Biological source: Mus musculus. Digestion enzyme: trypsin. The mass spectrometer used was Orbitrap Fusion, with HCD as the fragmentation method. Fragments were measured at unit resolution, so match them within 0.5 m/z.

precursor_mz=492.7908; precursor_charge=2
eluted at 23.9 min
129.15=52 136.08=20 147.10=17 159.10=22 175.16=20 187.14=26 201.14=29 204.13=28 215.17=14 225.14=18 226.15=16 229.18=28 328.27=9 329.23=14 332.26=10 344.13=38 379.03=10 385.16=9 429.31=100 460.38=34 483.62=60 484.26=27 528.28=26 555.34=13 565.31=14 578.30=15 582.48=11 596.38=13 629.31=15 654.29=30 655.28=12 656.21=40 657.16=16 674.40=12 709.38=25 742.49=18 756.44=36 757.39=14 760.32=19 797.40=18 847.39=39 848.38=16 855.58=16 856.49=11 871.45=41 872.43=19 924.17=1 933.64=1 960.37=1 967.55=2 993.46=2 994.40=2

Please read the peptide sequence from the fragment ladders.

Taking the precursor at m/z 492.7908 with its charge of 2+, we get a neutral mass of 983.567 Da.

y ladder (C-terminus first), start = water + proton (19.018):
y1 147.10: +128.08 = K/Q
y2 204.13: +57.03 = G
y3 332.26: +128.13 = K/Q
y4 429.31: +97.05 = P
y5 528.28: +98.97 = V
y7 756.44: +228.16 = a gap, perhaps D + L/I, or E + V, or M + P, or N + N
y8 871.45: +115.01 = D
MH+ minus the last y ion: 113.12 = L/I

b-ion series, N-terminus onward, starting at 1.007 (a proton):
b2 229.18: +228.17 = a gap, perhaps D + L/I, or E + V, or M + P, or N + N
b3 344.13: +114.95 = D

From b 344.13, y 528.28 and the neutral mass: 113.17 = L/I

So the match is IDDLVPKGK, and its mass works out to 983.565 Da. The ladders do not distinguish L from I or K from Q.

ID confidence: firm
Peaks accounted for:
* 147.10 = y1
* 204.13 = y2
* 332.26 = y3
* 429.31 = y4
* 215.17 = y4++
* 528.28 = y5
* 756.44 = y7
* 871.45 = y8
* 229.18 = b2
* 344.13 = b3
* 129.15 = y1-H2O
* 187.14 = y2-NH3
* 201.14 = a2
* 483.62 = precursor-H2O++
* 757.39 = y7 isotope
* 872.43 = y8 isotope